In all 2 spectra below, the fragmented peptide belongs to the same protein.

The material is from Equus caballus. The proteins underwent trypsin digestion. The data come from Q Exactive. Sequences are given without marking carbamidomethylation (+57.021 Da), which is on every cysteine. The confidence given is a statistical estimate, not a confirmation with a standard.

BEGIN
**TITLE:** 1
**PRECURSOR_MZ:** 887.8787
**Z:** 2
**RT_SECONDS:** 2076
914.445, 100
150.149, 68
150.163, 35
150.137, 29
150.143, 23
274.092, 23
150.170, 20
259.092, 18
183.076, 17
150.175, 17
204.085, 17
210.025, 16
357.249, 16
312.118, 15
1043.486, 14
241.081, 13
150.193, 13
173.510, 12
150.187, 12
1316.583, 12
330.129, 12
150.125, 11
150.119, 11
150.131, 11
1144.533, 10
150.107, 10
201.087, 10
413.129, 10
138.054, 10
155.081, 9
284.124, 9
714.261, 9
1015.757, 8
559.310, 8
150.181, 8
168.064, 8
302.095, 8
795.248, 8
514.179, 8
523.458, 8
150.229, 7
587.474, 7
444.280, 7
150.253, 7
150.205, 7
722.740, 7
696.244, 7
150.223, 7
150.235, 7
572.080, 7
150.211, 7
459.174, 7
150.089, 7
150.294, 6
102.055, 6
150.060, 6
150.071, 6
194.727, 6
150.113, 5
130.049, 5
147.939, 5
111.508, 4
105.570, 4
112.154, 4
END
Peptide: EAEEGDTEPEEDSPLK
Confidence in the match: near certain
Annotation: a1 102.055; b2-H2O 183.076; b2 201.087; int(EGD) 302.095; b3-H2O 312.118; b3 330.129; y3 357.249; y4 444.280; b4 459.174; y5 559.310; b7-H2O 714.261; y8 914.445; y9 1043.486; y10 1144.533; y12 1316.583

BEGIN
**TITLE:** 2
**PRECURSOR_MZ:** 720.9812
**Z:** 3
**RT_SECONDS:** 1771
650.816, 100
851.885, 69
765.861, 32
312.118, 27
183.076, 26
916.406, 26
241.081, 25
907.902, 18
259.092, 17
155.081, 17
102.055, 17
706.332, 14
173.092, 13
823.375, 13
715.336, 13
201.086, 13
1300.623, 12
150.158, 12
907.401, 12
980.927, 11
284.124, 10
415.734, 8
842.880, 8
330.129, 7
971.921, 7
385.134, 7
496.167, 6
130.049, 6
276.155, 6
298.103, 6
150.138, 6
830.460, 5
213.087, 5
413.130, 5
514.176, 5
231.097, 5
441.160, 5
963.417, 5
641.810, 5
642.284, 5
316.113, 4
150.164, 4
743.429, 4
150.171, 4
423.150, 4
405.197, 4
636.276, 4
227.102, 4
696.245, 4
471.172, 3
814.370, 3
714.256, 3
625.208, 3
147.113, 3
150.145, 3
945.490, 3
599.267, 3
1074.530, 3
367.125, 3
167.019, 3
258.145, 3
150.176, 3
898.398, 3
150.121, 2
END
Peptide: EAEEGDTEPEEDSPLKEEK
Confidence in the match: near certain
Annotation: a1 102.055; y1 147.113; a2 173.092; b2-H2O 183.076; b2 201.086; int(TE-H2O) 213.087; int(EP) 227.102; int(TE) 231.097; int(EE-H2O) 241.081; y2-H2O 258.145; int(EE) 259.092; y2 276.155; int(EEG-H2O) 298.103; b3-H2O 312.118; int(EEG) 316.113; b3 330.129; y3 405.197; y7++ 415.734; b4-H2O 441.160; int(PEED) 471.172; y11-H2O++ 641.810; y11++ 650.816; y12-H2O++ 706.332; b7-H2O 714.256; y12++ 715.336; y6 743.429; y13++ 765.861; y14-H2O++ 814.370; y14++ 823.375; y7 830.460; y15-H2O++ 842.880; y15++ 851.885; y16-H2O++ 907.401; y16-H2O++ iso1 907.902; y16++ 916.406; y8 945.490; y17-H2O++ 971.921; y17++ 980.927; y9 1074.530; y11 1300.623

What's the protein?
Trans-golgi network protein 2 (TGOLN2, A0A3Q2KP35).

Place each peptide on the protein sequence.
EAEEGDTEPEEDSPLK (296-311), EAEEGDTEPEEDSPLKEEK (296-314).

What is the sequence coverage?
They account for 19 of the protein's 436 residues (4%).